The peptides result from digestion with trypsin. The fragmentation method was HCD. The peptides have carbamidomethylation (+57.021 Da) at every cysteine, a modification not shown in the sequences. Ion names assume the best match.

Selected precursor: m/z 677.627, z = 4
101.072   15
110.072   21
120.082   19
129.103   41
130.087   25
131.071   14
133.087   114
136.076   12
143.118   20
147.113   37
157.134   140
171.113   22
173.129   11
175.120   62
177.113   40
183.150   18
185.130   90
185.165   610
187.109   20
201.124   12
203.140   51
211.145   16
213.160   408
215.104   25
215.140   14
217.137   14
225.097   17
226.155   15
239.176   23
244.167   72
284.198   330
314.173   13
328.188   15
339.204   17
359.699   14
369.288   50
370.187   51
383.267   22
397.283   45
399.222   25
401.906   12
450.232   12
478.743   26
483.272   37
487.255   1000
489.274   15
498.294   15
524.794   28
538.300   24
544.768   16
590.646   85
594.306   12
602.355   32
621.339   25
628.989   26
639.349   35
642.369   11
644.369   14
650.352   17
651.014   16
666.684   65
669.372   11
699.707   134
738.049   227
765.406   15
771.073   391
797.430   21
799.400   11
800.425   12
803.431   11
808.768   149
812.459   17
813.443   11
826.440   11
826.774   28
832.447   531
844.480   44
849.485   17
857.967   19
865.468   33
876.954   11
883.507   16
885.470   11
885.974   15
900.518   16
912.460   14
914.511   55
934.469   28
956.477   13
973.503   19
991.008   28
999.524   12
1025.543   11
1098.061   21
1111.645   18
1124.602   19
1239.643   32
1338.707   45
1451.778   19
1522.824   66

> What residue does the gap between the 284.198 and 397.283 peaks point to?
A residue mass of 113.084, that of leucine or isoleucine (L/I), matches the observed gap of 113.085.

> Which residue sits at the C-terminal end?
That is arginine (R).

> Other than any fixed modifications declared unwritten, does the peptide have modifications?
Modifications to report: none.

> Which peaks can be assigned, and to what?
m/z 487.255: y8++
m/z 185.165: a2
m/z 832.447: y22+++
m/z 213.160: b2
m/z 771.073: y20+++
m/z 284.198: b3
m/z 738.049: y19+++
m/z 808.768: y21+++
m/z 157.134: AI-CO internal
m/z 699.707: y18+++
m/z 185.130: AI internal
m/z 590.646: y15+++
m/z 666.684: y17+++
m/z 175.120: y1
m/z 369.288: a4
m/z 397.283: b4
m/z 865.468: y23+++
m/z 1239.643: y22-NH3++
m/z 934.469: y16-NH3++
m/z 991.008: y17-NH3++
m/z 628.989: y16+++
m/z 478.743: y8-NH3++
m/z 399.222: AIVD internal
m/z 215.104: VD internal
m/z 171.113: VA internal
m/z 383.267: VAIV internal
m/z 1098.061: y19-NH3++
m/z 143.118: VA-CO internal
m/z 187.109: VD-CO internal
m/z 973.503: y8
m/z 544.768: y9++
m/z 328.188: IVD internal
m/z 885.974: y15++ isotope
m/z 101.072: immonium Q
m/z 314.173: VDV internal
m/z 956.477: y8-NH3
m/z 999.524: y17++
m/z 450.232: y7-NH3++
m/z 594.306: y10++
m/z 885.470: y15++
m/z 876.954: y15-NH3++
m/z 642.369: y5-NH3

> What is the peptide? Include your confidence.
  LVAIVDVIDQNRALVDGPCTQVRR: almost certain

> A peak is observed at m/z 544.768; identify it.
m/z 544.768 is y9++: the last 9 residues (DGPCTQVRR), charge 2+.